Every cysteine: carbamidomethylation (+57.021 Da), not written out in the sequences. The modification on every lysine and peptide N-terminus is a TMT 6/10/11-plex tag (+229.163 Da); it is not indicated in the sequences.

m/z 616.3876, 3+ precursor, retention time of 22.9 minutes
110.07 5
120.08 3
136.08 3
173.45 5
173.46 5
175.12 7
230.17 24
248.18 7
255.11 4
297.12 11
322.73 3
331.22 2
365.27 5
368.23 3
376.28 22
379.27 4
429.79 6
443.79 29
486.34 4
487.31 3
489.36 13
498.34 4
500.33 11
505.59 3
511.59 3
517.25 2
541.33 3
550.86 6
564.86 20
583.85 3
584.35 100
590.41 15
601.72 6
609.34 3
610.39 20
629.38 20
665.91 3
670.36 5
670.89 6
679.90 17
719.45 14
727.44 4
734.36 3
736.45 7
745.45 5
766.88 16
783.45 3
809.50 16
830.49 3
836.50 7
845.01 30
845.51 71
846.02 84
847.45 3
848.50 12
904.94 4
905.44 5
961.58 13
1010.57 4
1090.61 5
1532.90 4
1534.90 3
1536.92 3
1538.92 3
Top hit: GKIELEETIK
Estimated confidence: 99%
Chemical formula: C75[13C]12H150N15[15N]3O24 | Calculated monoisotopic mass: 1846.1384 Da | Error: +1.4 ppm | Intensity explained: 35% | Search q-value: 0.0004 | Protein match: NADH dehydrogenase [ubiquinone] 1 alpha subcomplex subunit 6 (NDUFA6, P56556) | Residues: 86-95 | Observed mass: 1846.141 Da
Ions assigned: 376.28 = y1 | 489.36 = y2 | 590.41 = y3 | 719.45 = y4 | 848.50 = y5 | 961.58 = y6 | 1090.61 = y7 | 322.73 = b2^2 | 379.27 = b3^2 | 443.79 = b4^2 | 500.33 = b5^2 | 564.86 = b6^2 | 629.38 = b7^2 | 679.90 = b8^2 | 736.45 = b9^2 | 670.89 = b8-H2O^2 | 727.44 = b9-H2O^2 | 610.39 = precursor-H2O^3 | 230.17 = cleaved tag

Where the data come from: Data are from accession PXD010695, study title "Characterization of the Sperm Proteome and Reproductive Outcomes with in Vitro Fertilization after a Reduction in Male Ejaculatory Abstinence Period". The biological material was derived from Homo sapiens. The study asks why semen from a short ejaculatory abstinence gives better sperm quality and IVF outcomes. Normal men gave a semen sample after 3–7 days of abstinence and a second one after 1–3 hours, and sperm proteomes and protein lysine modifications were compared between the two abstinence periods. Sample details: material: sperm from semen; clinical group: normal. The proteins were cleaved with trypsin. These are HCD spectra acquired on Orbitrap Fusion.